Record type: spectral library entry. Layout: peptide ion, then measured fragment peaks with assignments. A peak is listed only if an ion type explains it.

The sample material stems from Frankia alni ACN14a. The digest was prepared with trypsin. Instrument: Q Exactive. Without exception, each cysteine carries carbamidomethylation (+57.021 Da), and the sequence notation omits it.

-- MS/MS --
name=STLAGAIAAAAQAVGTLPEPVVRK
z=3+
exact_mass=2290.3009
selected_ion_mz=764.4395
161.092   11 = a2
171.076   22 = b2-H2O
185.129   29 = int(LA)
189.087   24 = b2
200.103   15 = int(AQ)
214.119   8 = int(AAA)
215.140   8 = int(TL)
242.149   17 = int(LAG)
256.165   9 = int(AIA)
271.141   18 = int(AAQ)
284.161   73 = b3-H2O
285.158   17 = int(AAAA)
302.171   23 = b3
313.187   22 = int(LAGA)
373.209   12 = b4
412.218   8 = b5-H2O
483.255   15 = b6-H2O
501.268   16 = b6
598.409   32 = y5
614.358   9 = b7
768.447   13 = y15^2+
803.969   13 = y16^2+
824.499   100 = y7
839.486   25 = y17^2+
896.029   18 = y18^2+
937.584   22 = y8
960.059   34 = y20^2+
995.575   28 = y21^2+
1038.634   17 = y9
1095.652   91 = y10
1194.724   45 = y11
1265.759   42 = y12
1393.818   23 = y13
1464.857   21 = y14
1535.892   13 = y15
Confidence in the match: 99%

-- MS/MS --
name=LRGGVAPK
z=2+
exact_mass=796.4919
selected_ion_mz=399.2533
70.066   100 = imm. P
72.082   6 = imm. V
84.081   32 = imm. K-NH3
86.097   29 = imm. L/I
101.108   5 = imm. K
112.087   24 = imm. R-NH3
129.103   34 = y1-H2O
129.113   2 = imm. R
130.087   8 = y1-NH3
143.118   26 = int(VA-CO)
147.113   22 = y1
171.113   10 = int(VA)
226.155   26 = y2-H2O
244.166   58 = y2
253.166   6 = b2-NH3
277.675   3 = b6^2+
310.189   4 = b3-NH3
315.203   4 = y3
327.214   11 = b3
455.309   9 = a5
483.305   15 = b5
526.347   30 = a6
528.317   2 = y6
554.341   73 = b6
Confidence in the match: 99%

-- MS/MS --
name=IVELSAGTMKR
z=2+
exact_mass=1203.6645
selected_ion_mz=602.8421
84.081   6 = imm. K-NH3
86.097   61 = imm. L/I
102.055   3 = imm. E
112.087   5 = imm. R-NH3
129.113   3 = imm. R
131.082   2 = int(SA-CO)
158.092   9 = y1-NH3
159.077   7 = int(SA)
173.129   3 = int(LS-CO)
175.119   90 = y1
185.165   100 = a2
201.123   8 = int(LS)
213.160   62 = b2
215.139   10 = int(EL-CO)
229.117   10 = int(VE)
243.133   3 = int(EL)
342.205   43 = b3
375.699   7 = y7^2+
432.244   11 = y8^2+
434.254   3 = y3
487.756   10 = y9-H2O^2+
496.761   14 = y9^2+
535.299   2 = y4
546.292   9 = y10^2+
592.323   24 = y5
663.360   26 = y6
750.392   62 = y7
863.476   35 = y8
974.505   6 = y9-H2O
992.520   69 = y9
1091.589   9 = y10
Confidence in the match: 99%

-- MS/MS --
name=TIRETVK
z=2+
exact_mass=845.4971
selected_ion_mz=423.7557
72.082   45 = imm. V
74.061   6 = a1
84.045   2 = imm. E-H2O
84.081   50 = imm. K-NH3
86.097   5 = imm. L/I
101.108   2 = imm. K
129.103   73 = y1-H2O
129.114   2 = imm. R
130.087   83 = y1-NH3
147.113   100 = y1
187.144   36 = a2
215.139   5 = b2
246.180   9 = y2
292.162   8 = b5-H2O^2+
301.169   10 = b5^2+
347.230   2 = y3
371.242   6 = b3
373.235   1 = y6^2+
414.753   11 = precursor-H2O^2+
415.248   5 = precursor-NH3^2+
472.287   2 = a4
500.282   9 = b4
573.335   9 = a5
583.320   8 = b5-H2O
601.331   38 = b5
615.350   5 = y5-NH3
632.374   10 = y5
672.403   26 = a6
700.401   20 = b6
Confidence in the match: 99%

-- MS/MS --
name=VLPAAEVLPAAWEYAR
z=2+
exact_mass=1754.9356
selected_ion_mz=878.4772
141.102   8 = int(PA-CO)
159.091   2 = imm. W
169.097   17 = int(PA)
175.119   7 = y1
185.165   8 = a2
201.087   2 = int(AE)
211.144   2 = int(LP)
213.160   5 = b2
240.135   19 = int(PAA)
272.127   2 = int(AAE)
300.156   5 = int(AEV)
310.213   2 = b3
353.218   2 = int(LPAA)
369.177   29 = int(PAAE)
371.191   1 = int(AAEV)
381.249   1 = b4
409.222   4 = y3
413.239   2 = int(AEVL)
452.287   2 = b5
468.246   27 = int(PAAEV)
538.264   2 = y4
553.335   8 = a6
555.255   1 = int(PAAWE)
563.317   1 = b6-H2O
581.330   18 = b6
652.401   1 = a7
680.400   6 = b7
724.343   3 = y5
772.403   2 = y14^2+
793.479   1 = b8
795.377   3 = y6
866.418   3 = y7
946.444   2 = y8-NH3
963.469   100 = y8
1059.531   1 = y9-NH3
1076.554   37 = y9
1175.624   21 = y10
1286.654   1 = y11-H2O
1304.667   15 = y11
1375.703   13 = y12
1446.735   6 = y13
1543.796   8 = y14
Confidence in the match: 99%